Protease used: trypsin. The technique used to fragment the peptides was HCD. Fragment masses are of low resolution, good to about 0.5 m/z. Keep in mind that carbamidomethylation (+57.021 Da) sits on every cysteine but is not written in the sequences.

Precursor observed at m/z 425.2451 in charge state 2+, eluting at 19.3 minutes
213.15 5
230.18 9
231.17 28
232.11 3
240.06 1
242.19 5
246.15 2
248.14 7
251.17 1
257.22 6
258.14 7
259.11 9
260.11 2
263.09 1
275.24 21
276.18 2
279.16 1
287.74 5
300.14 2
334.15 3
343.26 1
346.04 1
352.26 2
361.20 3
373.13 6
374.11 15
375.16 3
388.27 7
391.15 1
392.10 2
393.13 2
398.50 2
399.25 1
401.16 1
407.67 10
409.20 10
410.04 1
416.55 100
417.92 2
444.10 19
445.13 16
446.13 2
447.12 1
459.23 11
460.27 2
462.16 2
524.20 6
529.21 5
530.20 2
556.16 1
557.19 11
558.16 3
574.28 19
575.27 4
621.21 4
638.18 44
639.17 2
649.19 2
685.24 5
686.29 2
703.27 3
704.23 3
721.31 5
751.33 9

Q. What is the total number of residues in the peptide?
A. 7 residues long.

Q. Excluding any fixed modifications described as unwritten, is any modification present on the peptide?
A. No modifications to list.

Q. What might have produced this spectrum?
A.
#1 QFDAIKK 99%

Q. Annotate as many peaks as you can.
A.
y2 275.24
y3 388.27
y4 459.23
y4^2+ 230.18
y5 574.28
y5^2+ 287.74
y6 721.31
y6^2+ 361.20
y2-H2O 257.22
b2-NH3 259.11
b3-H2O 373.13
b3-NH3 374.11
b4-H2O 444.10
b6-H2O 685.24
a2 248.14
b5-H2O or y5-NH3 557.19
precursor-H2O^2+ 416.55
b3-NH3 13C 375.16
y4 13C 460.27

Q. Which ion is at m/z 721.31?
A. m/z 721.31, ion y6, the last 6 residues (FDAIKK), charge 1+.

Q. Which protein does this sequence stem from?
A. Pyruvate dehydrogenase E1 component subunit alpha (pdhA, P21881), residues 15 to 21.